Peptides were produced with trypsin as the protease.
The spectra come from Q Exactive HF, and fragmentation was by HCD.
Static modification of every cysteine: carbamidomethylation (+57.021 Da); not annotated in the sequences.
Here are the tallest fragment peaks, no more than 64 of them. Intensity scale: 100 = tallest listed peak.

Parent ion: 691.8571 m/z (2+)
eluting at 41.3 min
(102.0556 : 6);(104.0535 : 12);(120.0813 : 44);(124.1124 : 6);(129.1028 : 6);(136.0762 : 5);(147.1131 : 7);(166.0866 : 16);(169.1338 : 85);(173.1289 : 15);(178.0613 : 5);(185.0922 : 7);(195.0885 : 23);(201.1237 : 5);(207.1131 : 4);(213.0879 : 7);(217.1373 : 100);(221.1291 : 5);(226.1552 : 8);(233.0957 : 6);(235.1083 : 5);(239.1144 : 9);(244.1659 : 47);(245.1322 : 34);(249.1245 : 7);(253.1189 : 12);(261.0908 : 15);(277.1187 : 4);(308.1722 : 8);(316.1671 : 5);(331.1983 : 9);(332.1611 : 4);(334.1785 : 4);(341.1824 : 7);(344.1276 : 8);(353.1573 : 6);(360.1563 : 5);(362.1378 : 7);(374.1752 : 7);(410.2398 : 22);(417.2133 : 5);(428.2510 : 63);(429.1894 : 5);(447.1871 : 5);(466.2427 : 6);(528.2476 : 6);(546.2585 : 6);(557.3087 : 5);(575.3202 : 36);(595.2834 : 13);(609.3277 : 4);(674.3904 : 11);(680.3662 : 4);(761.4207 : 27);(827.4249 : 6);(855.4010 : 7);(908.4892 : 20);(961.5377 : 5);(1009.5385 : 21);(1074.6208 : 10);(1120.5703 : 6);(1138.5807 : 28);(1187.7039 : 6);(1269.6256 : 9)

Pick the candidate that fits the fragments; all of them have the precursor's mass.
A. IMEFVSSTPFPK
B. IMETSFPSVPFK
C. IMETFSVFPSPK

Choice C (IMETFSVFPSPK). Counting the matched b and y ions gives 7 for A, 8 for B and 13 for C.

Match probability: 0.99
Assignments:
m/z 102.0556: immonium E
m/z 104.0535: immonium M
m/z 120.0813: immonium F
m/z 129.1028: y1-H2O
m/z 147.1131: y1
m/z 185.0922: int PS
m/z 207.1131: int FS-CO
m/z 217.1373: a2
m/z 221.1291: int TF-CO
m/z 226.1552: y2-H2O
m/z 233.0957: int ME-CO
m/z 235.1083: int FS
m/z 244.1659: y2
m/z 245.1322: b2
m/z 249.1245: int TF
m/z 261.0908: int ME
m/z 316.1671: int FSV-H2O
m/z 331.1983: y3
m/z 332.1611: int FPS
m/z 334.1785: int FSV
m/z 344.1276: int MET-H2O
m/z 362.1378: int MET
m/z 374.1752: b3
m/z 410.2398: y4-H2O
m/z 428.2510: y4
m/z 557.3087: y5-H2O
m/z 575.3202: y5
m/z 674.3904: y6
m/z 761.4207: y7
m/z 908.4892: y8
m/z 1009.5385: y9
m/z 1120.5703: y10-H2O
m/z 1138.5807: y10
m/z 1269.6256: y11